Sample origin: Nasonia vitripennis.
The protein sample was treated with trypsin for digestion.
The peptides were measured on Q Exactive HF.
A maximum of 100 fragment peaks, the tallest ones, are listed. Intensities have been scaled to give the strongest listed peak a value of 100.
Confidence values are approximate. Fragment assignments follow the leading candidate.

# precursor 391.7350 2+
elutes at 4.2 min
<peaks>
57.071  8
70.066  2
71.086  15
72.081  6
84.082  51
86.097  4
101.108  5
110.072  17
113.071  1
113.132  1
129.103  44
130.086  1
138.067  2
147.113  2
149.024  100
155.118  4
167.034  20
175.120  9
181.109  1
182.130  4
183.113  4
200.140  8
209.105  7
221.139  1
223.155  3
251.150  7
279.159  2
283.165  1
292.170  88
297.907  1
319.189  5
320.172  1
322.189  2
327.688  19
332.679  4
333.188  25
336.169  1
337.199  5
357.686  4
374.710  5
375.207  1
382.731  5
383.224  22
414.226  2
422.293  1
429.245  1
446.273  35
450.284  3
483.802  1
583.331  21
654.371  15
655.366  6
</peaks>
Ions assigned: 175.12 y1; 333.19 y3; 446.27 y4; 583.33 y5; 292.17 y5^2+; 654.37 y6; 327.69 y6^2+; 200.14 b2; 337.20 b3; 450.28 b4; 429.25 y4-NH3; 283.17 y5-H2O^2+; 182.13 b2-H2O; 183.11 b2-NH3; 319.19 b3-H2O; 320.17 b3-NH3; 101.11 a1; 382.73 precursor-H2O^2+; 383.22 precursor-NH3^2+; 181.11 internal-AH-CO; 209.11 internal-AH; 223.16 internal-HL-CO; 251.15 internal-HL; 322.19 internal-AHL; 84.08 imm(K-NH3); 86.10 imm(L/I); 110.07 imm(H)
Top candidate: KAHLGTR (high)
Modifications: none | Theoretical neutral mass: 781.4559 Da | Precursor error: -0.5 ppm | Explained intensity: 61% | Bonds covered: 5 of 6 | Taxon: Nasonia vitripennis | Measured neutral mass: 781.455 Da